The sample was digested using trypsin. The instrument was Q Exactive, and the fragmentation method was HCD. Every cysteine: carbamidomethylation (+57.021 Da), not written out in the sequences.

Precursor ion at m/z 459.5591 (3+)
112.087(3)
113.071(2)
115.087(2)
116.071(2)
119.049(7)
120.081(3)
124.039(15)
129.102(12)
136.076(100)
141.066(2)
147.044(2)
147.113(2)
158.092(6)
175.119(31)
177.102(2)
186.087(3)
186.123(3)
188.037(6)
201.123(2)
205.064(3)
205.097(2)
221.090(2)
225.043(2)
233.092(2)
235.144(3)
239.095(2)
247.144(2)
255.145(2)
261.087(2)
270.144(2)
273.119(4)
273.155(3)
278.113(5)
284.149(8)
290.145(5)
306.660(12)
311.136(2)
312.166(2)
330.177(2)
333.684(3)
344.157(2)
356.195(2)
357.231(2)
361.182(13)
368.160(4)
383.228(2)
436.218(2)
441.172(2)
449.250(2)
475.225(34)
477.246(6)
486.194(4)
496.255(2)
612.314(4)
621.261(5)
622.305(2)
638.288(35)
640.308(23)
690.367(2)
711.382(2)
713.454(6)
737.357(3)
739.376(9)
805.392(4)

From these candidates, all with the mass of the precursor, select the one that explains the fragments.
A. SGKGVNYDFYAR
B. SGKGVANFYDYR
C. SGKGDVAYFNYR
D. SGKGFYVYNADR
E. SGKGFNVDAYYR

D, sequence SGKGFYVYNADR. Matched b and y fragment ions: 3 for A, 3 for B, 3 for C, 11 for D and 7 for E.

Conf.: high
Peaks accounted for:
  112.087 immonium R-NH3
  120.081 immonium F
  136.076 immonium Y
  158.092 y1-NH3
  175.119 y1
  177.102 int(GF-CO)
  186.087 int(NA)
  186.123 int(GK)
  205.097 int(GF)
  255.145 b3-H2O
  273.119 y2-NH3
  273.155 b3
  278.113 int(YN)
  290.145 y2
  311.136 y5-NH3²⁺
  312.166 b4-H2O
  330.177 b4
  344.157 y3-NH3
  361.182 y3
  368.160 int(GFY)
  449.250 a5
  475.225 y4
  477.246 b5
  496.255 int(KGFY)
  612.314 a6
  621.261 y5-NH3
  638.288 y5
  640.308 b6
  711.382 a7
  737.357 y6
  739.376 b7